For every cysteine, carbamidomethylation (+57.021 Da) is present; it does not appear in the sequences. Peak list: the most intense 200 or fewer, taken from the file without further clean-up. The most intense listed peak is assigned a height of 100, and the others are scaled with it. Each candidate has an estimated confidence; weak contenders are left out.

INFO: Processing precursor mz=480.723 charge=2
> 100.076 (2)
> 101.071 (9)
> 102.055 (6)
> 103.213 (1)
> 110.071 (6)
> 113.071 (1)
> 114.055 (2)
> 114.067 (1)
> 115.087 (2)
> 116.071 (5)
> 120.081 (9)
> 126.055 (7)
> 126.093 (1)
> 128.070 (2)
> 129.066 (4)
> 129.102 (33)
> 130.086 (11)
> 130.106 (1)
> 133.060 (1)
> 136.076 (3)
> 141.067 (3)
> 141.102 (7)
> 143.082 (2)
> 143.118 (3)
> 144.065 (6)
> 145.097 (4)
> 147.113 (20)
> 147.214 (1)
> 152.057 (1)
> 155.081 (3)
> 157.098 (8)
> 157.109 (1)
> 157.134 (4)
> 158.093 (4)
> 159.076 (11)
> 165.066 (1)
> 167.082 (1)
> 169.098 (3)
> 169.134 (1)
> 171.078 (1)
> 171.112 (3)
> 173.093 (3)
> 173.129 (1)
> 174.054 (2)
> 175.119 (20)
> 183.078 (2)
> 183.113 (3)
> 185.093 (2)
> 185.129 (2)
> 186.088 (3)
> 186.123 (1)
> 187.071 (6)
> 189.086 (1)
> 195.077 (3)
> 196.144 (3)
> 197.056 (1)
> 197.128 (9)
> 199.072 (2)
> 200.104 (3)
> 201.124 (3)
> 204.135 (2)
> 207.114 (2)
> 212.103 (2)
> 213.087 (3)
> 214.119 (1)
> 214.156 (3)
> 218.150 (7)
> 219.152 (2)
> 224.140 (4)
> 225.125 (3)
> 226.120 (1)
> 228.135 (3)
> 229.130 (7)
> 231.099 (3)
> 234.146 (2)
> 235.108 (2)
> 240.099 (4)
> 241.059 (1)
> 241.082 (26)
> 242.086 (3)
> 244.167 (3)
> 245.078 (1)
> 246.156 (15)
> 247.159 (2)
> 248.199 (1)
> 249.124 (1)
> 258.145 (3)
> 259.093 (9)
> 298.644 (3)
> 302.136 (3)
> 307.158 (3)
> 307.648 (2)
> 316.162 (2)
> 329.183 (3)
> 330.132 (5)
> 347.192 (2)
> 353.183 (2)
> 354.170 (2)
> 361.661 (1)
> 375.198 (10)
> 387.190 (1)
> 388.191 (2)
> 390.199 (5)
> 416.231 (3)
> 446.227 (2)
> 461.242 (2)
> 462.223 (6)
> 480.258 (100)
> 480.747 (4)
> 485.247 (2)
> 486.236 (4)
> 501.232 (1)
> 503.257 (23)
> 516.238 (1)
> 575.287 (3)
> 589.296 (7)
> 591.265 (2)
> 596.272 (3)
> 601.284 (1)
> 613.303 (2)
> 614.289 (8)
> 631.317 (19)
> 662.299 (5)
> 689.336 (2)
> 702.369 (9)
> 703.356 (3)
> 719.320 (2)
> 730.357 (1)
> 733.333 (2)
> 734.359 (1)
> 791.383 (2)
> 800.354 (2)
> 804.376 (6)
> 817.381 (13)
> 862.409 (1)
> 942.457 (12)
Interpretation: (+42.01)-TDAQQEAR (very strong, 99%)
Monoisotopic mass: 959.4308 Da; Bond coverage: 7 of 7; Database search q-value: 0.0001; Protein match: Troponin C, skeletal muscle (tnnc2.2, Q9I8U8); Protein positions: 2-9; Measured neutral mass: 959.431 Da; Stretches of unproven order: none
Fragment annotation: y1 +R = 175.119, y2 +A = 246.156, y3 +E = 375.198, y4 +Q = 503.257, y5 +Q = 631.317, y5++ = 316.162, y7 +DA = 817.381, b1 +(+42.01)-T = 144.065, b2 +D = 259.093, b3 +A = 330.132, y1-H2O = 157.109, y1-NH3 = 158.093, y2-NH3 = 229.130, y4-H2O = 485.247, y4-NH3 = 486.236, y5-H2O = 613.303, y5-NH3 = 614.289, y5-H2O++ = 307.158, y5-NH3++ = 307.648, y7-NH3 = 800.354, b2-H2O = 241.082, a1 = 116.071, a2 = 231.099, a3 = 302.136, Q immonium = 101.071, E immonium = 102.055, b2-H2O iso1 = 242.086, y2 iso1 = 247.159

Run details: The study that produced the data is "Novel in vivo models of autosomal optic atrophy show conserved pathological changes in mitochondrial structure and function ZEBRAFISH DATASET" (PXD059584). organism=Danio rerio. Recorded for this sample: material: larval heads. The proteins underwent trypsin digestion. Instrument = Q Exactive. Fragments with a clear isotope pattern were recalculated as singly charged ions.